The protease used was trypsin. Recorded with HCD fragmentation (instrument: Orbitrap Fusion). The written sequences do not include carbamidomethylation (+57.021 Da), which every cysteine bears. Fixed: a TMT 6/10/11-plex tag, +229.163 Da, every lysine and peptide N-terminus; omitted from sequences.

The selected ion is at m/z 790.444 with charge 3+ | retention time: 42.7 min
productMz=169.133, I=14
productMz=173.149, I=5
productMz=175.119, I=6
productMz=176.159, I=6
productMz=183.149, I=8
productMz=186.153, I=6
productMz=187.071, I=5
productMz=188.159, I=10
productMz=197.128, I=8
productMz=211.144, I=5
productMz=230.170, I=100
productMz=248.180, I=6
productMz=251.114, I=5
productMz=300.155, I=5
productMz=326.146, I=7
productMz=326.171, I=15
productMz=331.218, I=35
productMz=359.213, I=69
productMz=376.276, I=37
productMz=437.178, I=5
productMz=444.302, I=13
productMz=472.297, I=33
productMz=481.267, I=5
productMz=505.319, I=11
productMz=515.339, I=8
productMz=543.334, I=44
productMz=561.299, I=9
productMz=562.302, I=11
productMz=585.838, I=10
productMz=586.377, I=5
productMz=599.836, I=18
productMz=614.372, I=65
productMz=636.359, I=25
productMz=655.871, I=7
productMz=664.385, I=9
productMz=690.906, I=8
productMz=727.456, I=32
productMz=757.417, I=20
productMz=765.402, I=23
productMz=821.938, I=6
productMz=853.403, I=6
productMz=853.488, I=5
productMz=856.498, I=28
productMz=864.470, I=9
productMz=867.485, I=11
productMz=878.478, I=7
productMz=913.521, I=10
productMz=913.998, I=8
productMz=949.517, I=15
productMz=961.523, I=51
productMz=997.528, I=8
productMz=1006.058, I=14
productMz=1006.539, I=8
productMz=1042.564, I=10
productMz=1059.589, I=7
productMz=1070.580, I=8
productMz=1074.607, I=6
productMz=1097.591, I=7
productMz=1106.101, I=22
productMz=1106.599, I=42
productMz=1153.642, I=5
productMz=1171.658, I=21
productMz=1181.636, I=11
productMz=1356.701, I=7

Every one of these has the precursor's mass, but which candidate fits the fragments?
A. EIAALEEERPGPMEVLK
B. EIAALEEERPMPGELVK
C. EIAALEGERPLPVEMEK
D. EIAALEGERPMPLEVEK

C
b and y ion matches: 14 for A, 14 for B, 27 for C and 21 for D.

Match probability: 99%
Marked peaks: internal PV-CO 169.133, internal PL-CO 183.149, internal EG 187.071, internal PV 197.128, internal PL 211.144, whole tag 230.170, internal LEG 300.155, internal PVE 326.171, a1 331.218, b1 359.213, y1 376.276, a2 444.302, b2 472.297, y6 2+ 481.267, y2 505.319, a3 515.339, b3 543.334, a4 586.377, b9 2+ 599.836, b4 614.372, y3 636.359, y9-NH3 2+ 655.871, y9 2+ 664.385, b5 727.456, y11 2+ 757.417, y4 765.402, y12 2+ 821.938, b6 856.498, y5 864.470, b14 2+ 867.485, y13 2+ 878.478, b7 913.521, y14 2+ 913.998, y15 2+ 949.517, y6 961.523, b16 2+ 997.528, y16 2+ 1006.058, b8 1042.564, y7 1074.607, y8-H2O 1153.642, y8 1171.658, b9-NH3 1181.636